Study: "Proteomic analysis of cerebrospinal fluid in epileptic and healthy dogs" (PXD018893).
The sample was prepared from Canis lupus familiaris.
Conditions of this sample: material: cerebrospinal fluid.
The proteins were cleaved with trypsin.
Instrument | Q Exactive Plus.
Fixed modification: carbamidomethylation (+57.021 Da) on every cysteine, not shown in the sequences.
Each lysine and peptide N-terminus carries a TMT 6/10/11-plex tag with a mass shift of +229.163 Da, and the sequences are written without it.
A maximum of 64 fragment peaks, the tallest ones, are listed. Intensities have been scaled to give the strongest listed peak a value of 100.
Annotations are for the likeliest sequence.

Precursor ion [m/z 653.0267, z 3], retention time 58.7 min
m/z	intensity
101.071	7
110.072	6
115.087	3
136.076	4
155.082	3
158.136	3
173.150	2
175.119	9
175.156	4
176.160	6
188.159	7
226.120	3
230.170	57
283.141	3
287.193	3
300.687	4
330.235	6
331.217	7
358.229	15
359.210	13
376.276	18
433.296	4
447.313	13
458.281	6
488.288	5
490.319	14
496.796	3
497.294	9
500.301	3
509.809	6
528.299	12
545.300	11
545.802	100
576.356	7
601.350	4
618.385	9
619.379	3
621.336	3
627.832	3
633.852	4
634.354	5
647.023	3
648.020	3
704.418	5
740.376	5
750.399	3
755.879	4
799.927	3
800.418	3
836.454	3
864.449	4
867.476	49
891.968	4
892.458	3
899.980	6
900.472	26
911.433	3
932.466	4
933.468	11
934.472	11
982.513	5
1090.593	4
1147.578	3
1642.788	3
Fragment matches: y1+ = 376.276 | y2+ = 447.313 | y3+ = 576.356 | y4+ = 704.418 | y5+ = 867.476 | y8++ = 750.399 | y9++ = 799.927 | b1+ = 359.210 | b2+ = 458.281 | b4++ = 488.288 | b5+ = 1090.593 | b5++ = 545.802 | b8++ = 755.879 | a1+ = 331.217 | precursor-H2O+++ = 647.023 | immonium Q = 101.071 | immonium Y = 136.076 | intact tag = 230.170
Peptide: EVCKN[Deamidated]YQEAK - 99%
Mods: deamidation on N5 | Elemental formula: C77[13C]12H144N17[15N]3O26S | Theoretical neutral mass: 1956.0595 Da | Backbone bonds with an ion: 8 of 9 | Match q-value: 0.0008